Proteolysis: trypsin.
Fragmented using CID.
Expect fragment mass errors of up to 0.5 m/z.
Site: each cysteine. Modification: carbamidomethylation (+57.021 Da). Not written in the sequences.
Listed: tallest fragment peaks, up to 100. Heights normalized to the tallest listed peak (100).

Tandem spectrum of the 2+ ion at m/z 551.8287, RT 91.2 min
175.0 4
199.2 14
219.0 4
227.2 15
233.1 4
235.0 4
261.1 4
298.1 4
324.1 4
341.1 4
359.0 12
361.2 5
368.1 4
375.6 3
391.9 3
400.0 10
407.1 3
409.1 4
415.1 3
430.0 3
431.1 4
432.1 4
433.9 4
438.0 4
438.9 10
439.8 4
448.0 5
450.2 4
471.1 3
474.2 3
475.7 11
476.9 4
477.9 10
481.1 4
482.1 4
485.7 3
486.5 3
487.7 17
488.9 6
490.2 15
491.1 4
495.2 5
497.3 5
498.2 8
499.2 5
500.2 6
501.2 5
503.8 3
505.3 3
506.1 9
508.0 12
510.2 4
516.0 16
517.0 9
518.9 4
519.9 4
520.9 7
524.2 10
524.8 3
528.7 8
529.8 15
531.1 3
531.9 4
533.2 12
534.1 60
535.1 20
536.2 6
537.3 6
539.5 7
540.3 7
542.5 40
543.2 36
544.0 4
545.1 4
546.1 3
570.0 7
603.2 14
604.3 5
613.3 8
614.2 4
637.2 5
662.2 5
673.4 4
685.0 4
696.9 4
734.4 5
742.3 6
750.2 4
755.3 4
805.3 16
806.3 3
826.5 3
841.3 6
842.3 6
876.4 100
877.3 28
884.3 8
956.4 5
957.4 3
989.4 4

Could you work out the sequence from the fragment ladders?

The precursor m/z of 551.8287 at charge 2+ translates to a neutral mass of 1101.643 Da.

From a start of water plus a proton (19.018), the y ions read from the C-terminal end:
y(n) 361.2: +342.2 = a gap (could be R + W, in either order)
y(n) 490.2: +129.0 = E
y(n) 603.2: +113.0 = L/I
y(n) 805.3: +202.1 = a gap (could be A + M, or D + S, or T + T, in either order)
y(n) 876.4: +71.1 = A
y(n) 989.4: +113.0 = L/I
What remains between the final y ion and the whole peptide (MH+)? 113.3 = L/I

We read the b series from the N-terminus, starting from a proton (1.007):
b2 227.2: +226.2 = a gap (could be E + P, or L/I + L/I, in either order)
b3 298.1: +70.9 = A
b(n) 500.2: +202.1 = a gap (could be A + M, or D + S, or T + T, in either order)
b(n) 613.3: +113.1 = L/I
b(n) 742.3: +129.0 = E
b(n) 956.4: +214.1 = a gap (could be D + V, or L/I + T, in either order)
Gap from the last b ion to MH+ - H2O: 128.2 = K/Q

What the steps support is LLA[202.1]LE[214.1](K/Q); they leave the rest open. Any L could be I.

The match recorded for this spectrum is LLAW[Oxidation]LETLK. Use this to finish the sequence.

Gap 202.1 -> W[Oxidation] (202.074)
Gap 214.1 -> TL (214.132)
The whole peptide comes to 1101.643 Da, against 1101.643 measured.

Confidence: 0.90
Assignments:
a2: 199.2
b2: 227.2
b3: 298.1
y3: 361.2
y7++: 438.9
y4: 490.2
y4 M+1: 491.1
b4: 500.2
precursor-H2O++: 542.5
y5: 603.2
y5 M+1: 604.3
b5: 613.3
b5 M+1: 614.2
b6: 742.3
y6: 805.3
y6 M+1: 806.3
y7: 876.4
y7 M+1: 877.3
b8: 956.4
b8 M+1: 957.4
y8: 989.4